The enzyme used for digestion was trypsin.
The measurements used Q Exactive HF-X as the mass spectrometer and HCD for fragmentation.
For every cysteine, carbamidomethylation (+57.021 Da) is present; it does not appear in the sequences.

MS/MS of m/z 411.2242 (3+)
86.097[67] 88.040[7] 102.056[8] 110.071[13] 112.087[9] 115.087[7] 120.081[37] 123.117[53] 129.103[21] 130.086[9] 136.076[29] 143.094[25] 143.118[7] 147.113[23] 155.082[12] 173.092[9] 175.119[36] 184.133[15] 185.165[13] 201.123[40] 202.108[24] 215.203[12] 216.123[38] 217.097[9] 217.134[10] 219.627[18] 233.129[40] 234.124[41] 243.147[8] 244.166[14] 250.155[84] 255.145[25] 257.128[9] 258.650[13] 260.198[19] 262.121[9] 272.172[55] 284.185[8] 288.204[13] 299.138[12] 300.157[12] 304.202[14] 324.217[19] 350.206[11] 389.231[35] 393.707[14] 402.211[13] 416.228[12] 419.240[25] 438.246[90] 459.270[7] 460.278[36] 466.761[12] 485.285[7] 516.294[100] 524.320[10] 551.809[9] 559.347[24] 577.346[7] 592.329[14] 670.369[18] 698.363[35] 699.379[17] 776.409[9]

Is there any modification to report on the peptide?
No reportable modification.

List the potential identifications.
EAVRPYPFPR (confidence 99%)

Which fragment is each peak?
y4 = 516.29, b4-18 = 438.25, y2 = 272.17, immonium F = 120.08, y1 = 175.12, b6-18 = 698.36, immonium Y = 136.08, y3 = 419.24, y2-17 = 255.15, b4-18^2+ = 219.63, y3-17 = 402.21, y4^2+ = 258.65, b3 = 300.16, y7^2+ = 466.76, immonium R-17 = 112.09, y6 = 776.41, y9^2+ = 551.81, a2 = 173.09, a1 = 102.06

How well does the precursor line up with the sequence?
Calc. m/z 411.2243, error -0.1 ppm.

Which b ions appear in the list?
b3.